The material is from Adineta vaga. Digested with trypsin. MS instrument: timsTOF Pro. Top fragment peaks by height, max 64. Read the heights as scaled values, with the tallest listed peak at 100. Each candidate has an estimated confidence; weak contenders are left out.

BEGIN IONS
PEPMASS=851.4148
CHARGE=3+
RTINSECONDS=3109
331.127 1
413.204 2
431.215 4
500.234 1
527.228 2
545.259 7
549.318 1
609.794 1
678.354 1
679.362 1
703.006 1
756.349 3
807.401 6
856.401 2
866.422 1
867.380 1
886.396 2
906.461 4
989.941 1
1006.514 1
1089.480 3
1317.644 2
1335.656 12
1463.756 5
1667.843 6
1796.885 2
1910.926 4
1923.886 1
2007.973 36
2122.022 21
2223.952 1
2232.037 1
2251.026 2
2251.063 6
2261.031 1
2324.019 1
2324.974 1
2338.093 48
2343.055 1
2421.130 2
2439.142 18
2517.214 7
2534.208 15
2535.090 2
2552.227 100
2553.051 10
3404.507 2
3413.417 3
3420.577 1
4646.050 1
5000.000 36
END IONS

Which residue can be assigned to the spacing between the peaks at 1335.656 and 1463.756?
The residue matching the gap of 128.100 is lysine (K), residue mass 128.095.

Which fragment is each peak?
ion	m/z
internal SEN	331.13
b4-H2O	413.20
b4	431.22
b5	545.26
y4	549.32
y5	678.35
b7	756.35
y6	807.40
b8-H2O	867.38
y7	906.46
b10	1089.48
y12-H2O	1317.64
y12	1335.66
y13	1463.76
y15	1667.84
y16	1796.89
y17	1910.93
y18	2007.97
y19	2122.02
y20	2251.06
y21	2338.09
y22-H2O	2421.13
y22	2439.14
prec	2552.23

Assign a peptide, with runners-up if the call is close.
ITSENPNEGFKPSSGTVEELNFR - 99%

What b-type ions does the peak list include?
b4, b5, b7 and b10.